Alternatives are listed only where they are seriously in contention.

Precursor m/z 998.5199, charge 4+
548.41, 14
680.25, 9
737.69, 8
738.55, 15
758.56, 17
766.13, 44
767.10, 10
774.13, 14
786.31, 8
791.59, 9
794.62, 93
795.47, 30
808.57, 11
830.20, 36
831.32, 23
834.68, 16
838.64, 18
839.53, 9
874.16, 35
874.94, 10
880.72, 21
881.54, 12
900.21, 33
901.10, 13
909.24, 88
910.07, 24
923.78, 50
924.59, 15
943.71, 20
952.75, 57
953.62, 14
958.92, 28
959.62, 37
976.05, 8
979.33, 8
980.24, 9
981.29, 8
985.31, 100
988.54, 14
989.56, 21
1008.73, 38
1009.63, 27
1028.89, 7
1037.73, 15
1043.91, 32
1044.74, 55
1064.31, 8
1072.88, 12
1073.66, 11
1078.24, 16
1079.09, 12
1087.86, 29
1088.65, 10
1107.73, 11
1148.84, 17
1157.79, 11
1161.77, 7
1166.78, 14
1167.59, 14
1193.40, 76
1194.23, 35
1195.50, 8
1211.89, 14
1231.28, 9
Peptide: (tmtpro)-GAQAGTQVEEAEAEAVAVASGTAGGDDGGASGRPLPK(tmtpro) via the M+1 peak (fair)
Measured neutral mass: 3990.050 Da (M+1 peak)
Peaks accounted for:
548.41	y2
737.69	y12(2+)
758.56	y4
766.13	y13(2+)
794.62	y14(2+)
830.20	y15(2+)
909.24	y17(2+)
952.75	y18(2+)
1008.73	b18(2+)
1037.73	y20(2+)
1043.91	b19(2+)
1087.86	b20(2+)
1166.78	b22(2+)

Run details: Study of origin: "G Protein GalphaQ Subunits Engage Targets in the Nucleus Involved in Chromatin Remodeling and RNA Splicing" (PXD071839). The sample comes from Homo sapiens. The sample: strain: HEK293A; material: cells; extract: streptavidin pulldown of biotinylated proteins; multiplexed conditions: Galphaq(Q209L)-TurboID, Galphaq(wild type)-TurboID, TurboID-CaaX control. Proteins were subjected to digestion with trypsin. Acquisition details: instrument Orbitrap Fusion, fragmentation CID. Expect fragment mass errors of up to 0.5 m/z.